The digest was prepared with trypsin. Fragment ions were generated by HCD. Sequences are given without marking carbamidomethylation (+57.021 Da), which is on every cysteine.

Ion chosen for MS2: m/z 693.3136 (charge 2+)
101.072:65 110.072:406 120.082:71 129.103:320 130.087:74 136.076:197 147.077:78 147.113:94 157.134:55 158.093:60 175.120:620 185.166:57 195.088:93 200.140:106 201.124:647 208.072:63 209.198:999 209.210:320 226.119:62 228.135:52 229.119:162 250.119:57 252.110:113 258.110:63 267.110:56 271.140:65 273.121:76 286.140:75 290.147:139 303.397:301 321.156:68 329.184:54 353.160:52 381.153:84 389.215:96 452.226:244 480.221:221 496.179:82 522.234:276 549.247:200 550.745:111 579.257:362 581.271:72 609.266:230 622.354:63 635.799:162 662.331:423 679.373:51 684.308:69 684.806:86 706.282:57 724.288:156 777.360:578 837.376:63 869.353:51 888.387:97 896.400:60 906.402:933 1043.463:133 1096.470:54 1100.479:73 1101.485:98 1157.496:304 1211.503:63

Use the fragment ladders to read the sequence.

The precursor ion at m/z 693.3136 carries charge 2+, so its neutral mass is 1384.613 Da.

y ions, from the C-terminus, starting at water plus a proton (19.018):
y1 175.120: +156.102 = R
y2 290.147: +115.027 = D
y3 389.215: +99.068 = V
y4 549.247: +160.032 = C(+57.02)
y5 662.331: +113.084 = L/I
y6 777.360: +115.029 = D
y7 906.402: +129.042 = E
y8 1043.463: +137.061 = H
y9 1100.479: +57.016 = G
y10 1157.496: +57.017 = G
Between the last y ion and the whole peptide (MH+): 228.12 = perhaps D + L/I, or E + V (order unknown)

b series, reading in from the N-terminus, initial value a proton (1.007):
b2 229.119: +228.112 = perhaps D + L/I, or E + V, or M + P (order unknown)
b3 286.140: +57.021 = G
b5 480.221: +194.081 = perhaps G + H (order unknown)
b6 609.266: +129.045 = E
b7 724.288: +115.022 = D
b8 837.376: +113.088 = L/I
b10 1096.470: +259.094 = perhaps C(+57.02) + V, or M + Q (order unknown)
b11 1211.503: +115.033 = D
Gap from the last b ion to MH+ - H2O: 156.11 = R

Putting the steps together: [228.112]GGHEDLCVDR. This is not a full sequence. Mass does not tell L from I, so L stands for either.

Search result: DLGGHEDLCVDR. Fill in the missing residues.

DL weighs 228.111, for the gap of 228.112.
Calculated mass 1384.604 Da; observed 1384.613 Da.

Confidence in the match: 0.99
What each peak is: 906.402 (y7+); 201.124 (a2+); 175.120 (y1+); 777.360 (y6+); 662.331 (y5+); 110.072 (H immonium); 579.257 (y10++); 1157.496 (y10+); 522.234 (y8++); 452.226 (a5+); 609.266 (b6+); 480.221 (b5+); 549.247 (y4+); 229.119 (b2+); 635.799 (y11++); 724.288 (b7+); 290.147 (y2+); 1043.463 (y8+); 252.110 (internal GGH); 550.745 (y9++); 1101.485 (y9+ isotope); 888.387 (y7-H2O+); 389.215 (y3+); 195.088 (internal GH); 684.806 (precursor-H2O++ isotope); 381.153 (internal GGHE); 273.121 (y2-NH3+); 286.140 (b3+); 1100.479 (y9+); 581.271 (a6+); 684.308 (precursor-H2O++); 837.376 (b8+); 1211.503 (b11+); 158.093 (y1-NH3+); 706.282 (b7-H2O+); 267.110 (internal HE); 1096.470 (b10+); 228.135 (internal LGG)